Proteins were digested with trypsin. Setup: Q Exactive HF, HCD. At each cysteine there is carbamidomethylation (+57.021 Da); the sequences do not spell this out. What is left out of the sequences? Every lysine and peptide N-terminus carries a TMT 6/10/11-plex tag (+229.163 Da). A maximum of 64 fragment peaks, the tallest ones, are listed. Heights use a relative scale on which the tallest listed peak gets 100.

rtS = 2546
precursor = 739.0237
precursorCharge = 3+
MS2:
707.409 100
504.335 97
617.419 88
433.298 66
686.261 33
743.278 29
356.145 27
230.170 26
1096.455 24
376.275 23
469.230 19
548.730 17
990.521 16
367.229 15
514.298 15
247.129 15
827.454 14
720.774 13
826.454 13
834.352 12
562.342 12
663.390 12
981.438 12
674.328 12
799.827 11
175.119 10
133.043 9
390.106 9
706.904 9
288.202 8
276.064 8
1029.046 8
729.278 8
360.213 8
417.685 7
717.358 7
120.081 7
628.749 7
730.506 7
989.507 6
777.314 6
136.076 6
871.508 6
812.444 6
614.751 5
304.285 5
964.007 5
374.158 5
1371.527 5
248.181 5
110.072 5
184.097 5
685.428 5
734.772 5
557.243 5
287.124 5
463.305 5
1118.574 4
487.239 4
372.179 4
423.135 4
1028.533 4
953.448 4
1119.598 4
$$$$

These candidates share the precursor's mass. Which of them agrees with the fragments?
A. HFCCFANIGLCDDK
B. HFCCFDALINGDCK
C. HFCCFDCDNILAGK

C. b and y ions that find a matching peak: 7 for A, 10 for B and 19 for C.

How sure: 0.99
Fragment annotation: [(376.275, "y1"), (433.298, "y2"), (504.335, "y3"), (617.419, "y4"), (730.506, "y5"), (1119.598, "y8"), (367.229, "b1"), (514.298, "b2"), (674.328, "b3"), (834.352, "b4"), (417.685, "b4^2"), (981.438, "b5"), (1096.455, "b6"), (548.730, "b6^2"), (628.749, "b7^2"), (1371.527, "b8"), (686.261, "b8^2"), (743.278, "b9^2"), (799.827, "b10^2"), (734.772, "b9-17^2"), (276.064, "int. DC"), (390.106, "int. CDN"), (423.135, "int. CFD"), (110.072, "immonium H"), (120.081, "immonium F"), (133.043, "immonium C(cam)"), (230.170, "tag ion")]